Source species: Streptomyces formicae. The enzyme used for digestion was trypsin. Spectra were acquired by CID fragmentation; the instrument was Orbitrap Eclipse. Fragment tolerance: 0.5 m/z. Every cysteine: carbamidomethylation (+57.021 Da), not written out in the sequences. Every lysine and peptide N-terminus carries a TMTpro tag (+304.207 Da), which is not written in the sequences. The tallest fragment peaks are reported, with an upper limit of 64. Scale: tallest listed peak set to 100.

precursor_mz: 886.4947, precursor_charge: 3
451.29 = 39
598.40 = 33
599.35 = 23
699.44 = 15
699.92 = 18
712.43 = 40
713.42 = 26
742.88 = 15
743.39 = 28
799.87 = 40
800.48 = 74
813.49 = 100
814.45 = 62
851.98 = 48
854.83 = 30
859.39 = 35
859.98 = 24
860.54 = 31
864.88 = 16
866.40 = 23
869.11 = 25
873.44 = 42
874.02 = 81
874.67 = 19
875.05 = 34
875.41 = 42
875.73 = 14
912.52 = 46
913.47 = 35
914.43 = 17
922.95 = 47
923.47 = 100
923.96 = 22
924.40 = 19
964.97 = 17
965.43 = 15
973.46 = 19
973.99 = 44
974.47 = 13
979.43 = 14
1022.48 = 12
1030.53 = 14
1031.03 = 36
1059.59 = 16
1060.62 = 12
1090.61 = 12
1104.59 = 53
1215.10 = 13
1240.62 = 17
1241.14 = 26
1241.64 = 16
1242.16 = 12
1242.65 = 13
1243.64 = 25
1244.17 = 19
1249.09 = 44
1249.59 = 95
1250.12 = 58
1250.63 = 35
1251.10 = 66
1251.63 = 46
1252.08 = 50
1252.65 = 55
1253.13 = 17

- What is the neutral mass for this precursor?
  From (m/z − 1.00728) × 3 we get 2656.462 Da.

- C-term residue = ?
  K, that is, lysine.

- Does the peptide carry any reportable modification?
  No reportable modification.

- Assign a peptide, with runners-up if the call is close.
    KEGTATSNSNFVTNFK: confident

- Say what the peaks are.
  451.29 y1, 598.40 y2, 712.43 y3, 813.49 y4, 912.52 y5, 1059.59 y6, 866.40 b2, 699.44 b8^2, 743.39 b9^2, 799.87 b10^2, 873.44 b11^2, 922.95 b12^2, 973.99 b13^2, 1031.03 b14^2, 1243.64 y8-NH3, 814.45 y4+i, 1060.62 y6+i

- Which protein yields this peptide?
  Oligopeptide ABC transporter, periplasmic oligopeptide-binding protein OppA (KY5_5861c, A0A291QGP2), residues 154 to 169.

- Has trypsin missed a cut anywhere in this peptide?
  1 missed: after K1.

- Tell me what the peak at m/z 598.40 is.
  The peak at m/z 598.40 is y2: the last 2 residues (FK), charge 1+.